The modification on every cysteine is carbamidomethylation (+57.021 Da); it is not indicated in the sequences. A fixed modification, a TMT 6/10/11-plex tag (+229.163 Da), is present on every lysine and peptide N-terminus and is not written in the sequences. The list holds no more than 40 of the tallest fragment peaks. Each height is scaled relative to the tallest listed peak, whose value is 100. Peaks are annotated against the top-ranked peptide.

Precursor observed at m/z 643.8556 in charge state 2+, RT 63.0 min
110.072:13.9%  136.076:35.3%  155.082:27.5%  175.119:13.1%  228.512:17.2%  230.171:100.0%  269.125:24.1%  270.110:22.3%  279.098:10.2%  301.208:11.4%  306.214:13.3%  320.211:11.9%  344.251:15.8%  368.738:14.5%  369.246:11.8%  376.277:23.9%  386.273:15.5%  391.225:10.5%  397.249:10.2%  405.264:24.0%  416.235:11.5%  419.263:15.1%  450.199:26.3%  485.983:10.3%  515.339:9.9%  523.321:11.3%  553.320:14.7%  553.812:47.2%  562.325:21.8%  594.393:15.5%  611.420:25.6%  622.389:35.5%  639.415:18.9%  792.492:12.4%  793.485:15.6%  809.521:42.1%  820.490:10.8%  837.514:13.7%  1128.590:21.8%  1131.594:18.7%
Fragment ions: Imm-Y at 136.076, tag ion at 230.171, int(PGN) at 269.125, y2-NH3 at 279.098, b5(2+) at 368.738, b1 at 386.273, b6(2+) at 419.263, y4 at 450.199, b3-NH3 at 523.321, b9(2+) at 553.320, a4 at 611.420, b4-NH3 at 622.389, b4 at 639.415, a6 at 809.521, b6-NH3 at 820.490, b6 at 837.514
Rank 1: RPGVPTPGNY (0.99)
Monoisotopic mass: 1285.6982 Da
Mass error: -1.2 ppm
Matched intensity: 50%
Bond coverage: 5 of 9
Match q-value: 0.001
Protein: DNA-binding protein RAP1 (RAP1, P11938)
Position in protein: 583-592
Protein's organism: Saccharomyces cerevisiae
Neutral mass: 1285.697 Da
Peptide ends: one end was not made by the enzyme
Stretches of unproven order: P2-V4, P7-N9

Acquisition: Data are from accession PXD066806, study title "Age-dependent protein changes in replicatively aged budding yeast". Organism(s): Saccharomyces cerevisiae. Sample details: strain: BY4743 (diploid); material: isolated nuclei. The proteins underwent trypsin digestion. For these measurements the instrument was Q Exactive.